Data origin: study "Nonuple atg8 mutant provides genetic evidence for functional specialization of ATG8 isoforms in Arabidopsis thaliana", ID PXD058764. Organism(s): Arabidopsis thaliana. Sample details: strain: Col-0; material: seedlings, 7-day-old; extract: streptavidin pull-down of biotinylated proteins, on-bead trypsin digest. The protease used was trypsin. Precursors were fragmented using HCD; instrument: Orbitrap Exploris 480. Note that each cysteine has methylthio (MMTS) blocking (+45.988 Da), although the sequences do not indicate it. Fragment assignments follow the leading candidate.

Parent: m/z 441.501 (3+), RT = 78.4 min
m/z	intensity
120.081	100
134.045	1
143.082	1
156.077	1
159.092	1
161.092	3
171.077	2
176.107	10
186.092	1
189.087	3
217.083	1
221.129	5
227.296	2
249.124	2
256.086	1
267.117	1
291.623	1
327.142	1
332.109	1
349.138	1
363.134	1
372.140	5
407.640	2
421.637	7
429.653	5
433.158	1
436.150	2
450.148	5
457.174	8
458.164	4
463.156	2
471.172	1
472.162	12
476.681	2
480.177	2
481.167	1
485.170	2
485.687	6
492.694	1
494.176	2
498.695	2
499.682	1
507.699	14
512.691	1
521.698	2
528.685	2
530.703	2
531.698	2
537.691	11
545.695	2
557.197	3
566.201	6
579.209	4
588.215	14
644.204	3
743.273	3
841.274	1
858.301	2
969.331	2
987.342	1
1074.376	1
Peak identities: imm. F = 120.081, int(TS-CO) = 161.092, int(TS-H2O) = 171.077, int(TS) = 189.087, int(SE) = 217.083, a2 = 221.129, b2 = 249.124, int(SED) = 332.109, int(TSED) = 433.158, y5 = 644.204, y6 = 743.273, y7-NH3 = 841.274, y7 = 858.301, y8-H2O = 969.331, y8 = 987.342, y9 = 1074.376
Top candidate: FTSEDVMQNVD plus a calcium ion in place of two protons (+37.947 Da), site not determined
ID confidence: 0.75
Close rivals: something else 0.25
Observed mass: 1321.481 Da